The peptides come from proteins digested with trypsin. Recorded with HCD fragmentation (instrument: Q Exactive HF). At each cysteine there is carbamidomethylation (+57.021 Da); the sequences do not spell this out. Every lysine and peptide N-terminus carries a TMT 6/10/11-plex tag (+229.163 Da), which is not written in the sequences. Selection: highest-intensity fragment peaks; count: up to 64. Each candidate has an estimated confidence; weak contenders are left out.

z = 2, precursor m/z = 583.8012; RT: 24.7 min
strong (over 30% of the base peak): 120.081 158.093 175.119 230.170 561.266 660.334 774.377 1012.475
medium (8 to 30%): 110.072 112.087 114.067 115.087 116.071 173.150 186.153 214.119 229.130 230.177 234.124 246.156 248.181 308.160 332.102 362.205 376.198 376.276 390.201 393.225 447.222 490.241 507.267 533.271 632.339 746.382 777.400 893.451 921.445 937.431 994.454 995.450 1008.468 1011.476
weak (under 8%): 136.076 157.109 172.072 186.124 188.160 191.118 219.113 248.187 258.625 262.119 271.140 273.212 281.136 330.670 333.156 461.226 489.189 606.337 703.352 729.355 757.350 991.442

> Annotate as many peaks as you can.
112.087 imm. R-17 | 120.081 imm. F | 157.109 y1-18 | 158.093 y1-17 | 172.072 internal GN | 175.119 y1 | 186.124 internal NV-28 | 191.118 internal FA-28 | 214.119 internal NV | 219.113 internal FA | 229.130 y2-17 | 230.170 intact tag | 234.124 internal NF-28 | 246.156 y2 | 262.119 internal NF | 271.140 internal GNV | 333.156 internal NFA | 362.205 a1 | 376.198 y3-17 | 390.201 b1 | 393.225 y3 | 447.222 b2 | 490.241 y4-17 | 507.267 y4 | 533.271 a3 | 561.266 b3 | 606.337 y5 | 632.339 a4 | 660.334 b4 | 703.352 y6-17 | 746.382 a5 | 757.350 b5-17 | 774.377 b5 | 777.400 y7 | 893.451 a6 | 921.445 b6

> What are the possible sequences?
- CGNVNFAR, confident

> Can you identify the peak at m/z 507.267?
The annotation at m/z 507.267 is y4, which stands for the last 4 residues (NFAR), charge 1+.